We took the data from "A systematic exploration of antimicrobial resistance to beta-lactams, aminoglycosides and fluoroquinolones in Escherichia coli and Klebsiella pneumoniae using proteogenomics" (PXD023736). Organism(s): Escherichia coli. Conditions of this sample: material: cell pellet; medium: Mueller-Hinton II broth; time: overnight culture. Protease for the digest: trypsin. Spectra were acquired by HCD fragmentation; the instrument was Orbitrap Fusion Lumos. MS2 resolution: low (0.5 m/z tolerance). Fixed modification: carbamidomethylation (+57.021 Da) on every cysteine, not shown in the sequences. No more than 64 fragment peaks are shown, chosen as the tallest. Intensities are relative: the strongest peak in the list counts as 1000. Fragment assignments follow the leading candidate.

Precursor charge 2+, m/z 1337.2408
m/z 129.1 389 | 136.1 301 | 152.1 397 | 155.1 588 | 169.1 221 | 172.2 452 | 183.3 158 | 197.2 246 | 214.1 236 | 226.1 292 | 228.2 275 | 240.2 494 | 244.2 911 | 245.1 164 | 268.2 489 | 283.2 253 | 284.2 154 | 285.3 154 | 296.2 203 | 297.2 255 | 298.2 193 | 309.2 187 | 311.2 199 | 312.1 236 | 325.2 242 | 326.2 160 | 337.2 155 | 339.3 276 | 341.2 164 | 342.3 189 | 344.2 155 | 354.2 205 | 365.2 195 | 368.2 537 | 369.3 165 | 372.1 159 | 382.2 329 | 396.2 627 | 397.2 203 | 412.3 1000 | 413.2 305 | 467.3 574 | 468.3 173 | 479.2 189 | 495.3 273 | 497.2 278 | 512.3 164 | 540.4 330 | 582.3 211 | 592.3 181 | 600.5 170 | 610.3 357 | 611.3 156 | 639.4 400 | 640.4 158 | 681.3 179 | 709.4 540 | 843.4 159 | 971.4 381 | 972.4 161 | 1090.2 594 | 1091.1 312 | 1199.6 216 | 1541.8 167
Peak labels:
| m/z | ion |
|---|---|
| 129.1 | b2 |
| 226.1 | y2-H2O |
| 228.2 | b3 |
| 244.2 | y2 |
| 297.2 | a4 or y3-H2O |
| 325.2 | b4 |
| 354.2 | a5 |
| 365.2 | b5-NH3 |
| 382.2 | b5 |
| 412.3 | y4 |
| 413.2 | y4 iso1 |
| 467.3 | a6 |
| 495.3 | b6 |
| 540.4 | y5 |
| 592.3 | b7 |
| 639.4 | y6 |
| 640.4 | y6 iso1 |
| 1090.2 | y20^2 |
Interpretation: AGVPGIPPNSTLVFDVELLDVKPAPK (probable, 90%)
Formula: C124H201N29O36
Theoretical neutral mass: 2672.4789 Da
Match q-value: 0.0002
Species: Escherichia coli
Measured neutral mass: 2672.467 Da
Order not fixed by the main ion series: A1-G2, P8-D20, P23-A24, P25-K26